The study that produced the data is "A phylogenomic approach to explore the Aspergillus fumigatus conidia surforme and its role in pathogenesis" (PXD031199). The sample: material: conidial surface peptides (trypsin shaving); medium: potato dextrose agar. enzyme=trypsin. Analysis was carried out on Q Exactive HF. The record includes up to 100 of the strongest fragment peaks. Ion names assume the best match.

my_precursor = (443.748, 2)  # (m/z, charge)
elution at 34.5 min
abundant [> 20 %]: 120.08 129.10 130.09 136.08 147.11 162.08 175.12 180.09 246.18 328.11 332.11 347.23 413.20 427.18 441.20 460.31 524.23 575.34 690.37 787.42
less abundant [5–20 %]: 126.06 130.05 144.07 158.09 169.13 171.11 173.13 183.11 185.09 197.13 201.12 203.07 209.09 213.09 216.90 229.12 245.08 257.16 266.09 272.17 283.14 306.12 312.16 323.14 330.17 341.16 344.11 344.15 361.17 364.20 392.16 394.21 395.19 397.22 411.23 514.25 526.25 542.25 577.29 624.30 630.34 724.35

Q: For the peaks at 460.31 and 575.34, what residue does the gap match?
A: A difference of 115.03 is observed; it matches aspartate (D), residue mass 115.03.

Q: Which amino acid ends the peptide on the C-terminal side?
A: It is lysine (K).

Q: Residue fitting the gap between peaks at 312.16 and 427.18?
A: A difference of 115.02 is observed; it matches aspartate (D), residue mass 115.03.

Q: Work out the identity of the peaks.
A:
- 147.11: y1
- 246.18: y2
- 347.23: y3
- 460.31: y4
- 575.34: y5
- 690.37: y6
- 787.42: y7
- 394.21: y7^2
- 197.13: b2
- 312.16: b3
- 427.18: b4
- 129.10: y1-18
- 130.09: y1-17
- 169.13: a2
- 328.11: int. PDD
- 330.17: int. DIT
- 344.15: int. DDI
- 441.20: int. PDDI
- 542.25: int. PDDIT

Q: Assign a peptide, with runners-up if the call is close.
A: VPDDITVK
ID confidence: very high, 99%
Other possibilities: none close

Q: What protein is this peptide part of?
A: Class I hydrophobin 1 (rodA, P41746, Aspergillus fumigatus), residues 43 to 50 (not unique: other genes encoding it, 5).

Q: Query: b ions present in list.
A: b2, b3 and b4.